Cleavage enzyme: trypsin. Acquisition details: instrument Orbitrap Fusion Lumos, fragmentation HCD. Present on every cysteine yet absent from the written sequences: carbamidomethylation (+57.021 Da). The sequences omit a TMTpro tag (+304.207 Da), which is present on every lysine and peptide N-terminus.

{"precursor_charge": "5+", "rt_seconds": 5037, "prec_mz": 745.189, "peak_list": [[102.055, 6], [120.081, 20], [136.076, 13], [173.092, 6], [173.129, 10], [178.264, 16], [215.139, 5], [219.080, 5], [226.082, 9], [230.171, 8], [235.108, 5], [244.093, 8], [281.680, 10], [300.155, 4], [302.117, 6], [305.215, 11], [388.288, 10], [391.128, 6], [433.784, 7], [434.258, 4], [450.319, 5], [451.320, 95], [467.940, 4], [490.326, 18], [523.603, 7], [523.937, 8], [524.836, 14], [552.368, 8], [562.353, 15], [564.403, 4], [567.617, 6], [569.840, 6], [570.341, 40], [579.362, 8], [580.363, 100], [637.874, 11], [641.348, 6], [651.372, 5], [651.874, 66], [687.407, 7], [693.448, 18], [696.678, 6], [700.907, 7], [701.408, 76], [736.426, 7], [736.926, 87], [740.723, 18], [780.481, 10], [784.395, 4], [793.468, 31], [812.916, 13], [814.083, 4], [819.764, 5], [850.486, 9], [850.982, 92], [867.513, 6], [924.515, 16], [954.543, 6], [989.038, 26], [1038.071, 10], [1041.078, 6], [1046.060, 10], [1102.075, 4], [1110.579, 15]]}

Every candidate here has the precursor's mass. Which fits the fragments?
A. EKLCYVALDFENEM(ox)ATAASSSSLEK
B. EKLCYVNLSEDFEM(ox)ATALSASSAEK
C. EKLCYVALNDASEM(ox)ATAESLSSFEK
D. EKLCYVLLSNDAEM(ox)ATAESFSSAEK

EKLCYVALDFENEM(ox)ATAASSSSLEK, choice A.

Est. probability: 99%
Explained peaks:
ion	m/z
immonium E	102.055
immonium F	120.081
immonium Y	136.076
int(AT)	173.092
int(M(ox)A)	219.080
int(EN-H2O)	226.082
int(EN)	244.093
y2-H2O²⁺	281.680
int(ALD)	300.155
intact tag	305.215
int(NEM(ox))	391.128
b2²⁺	433.784
b1	434.258
y1	451.320
b3²⁺	490.326
y2-H2O	562.353
b4²⁺	570.341
y2	580.363
b5²⁺	651.874
y3	693.448
b6²⁺	701.408
b7²⁺	736.926
y4	780.481
b8²⁺	793.468
y5-NH3	850.486
b9²⁺	850.982
y5	867.513
b10²⁺	924.515
y6	954.543
b11²⁺	989.038
b12²⁺	1046.060
b13-NH3²⁺	1102.075
b13²⁺	1110.579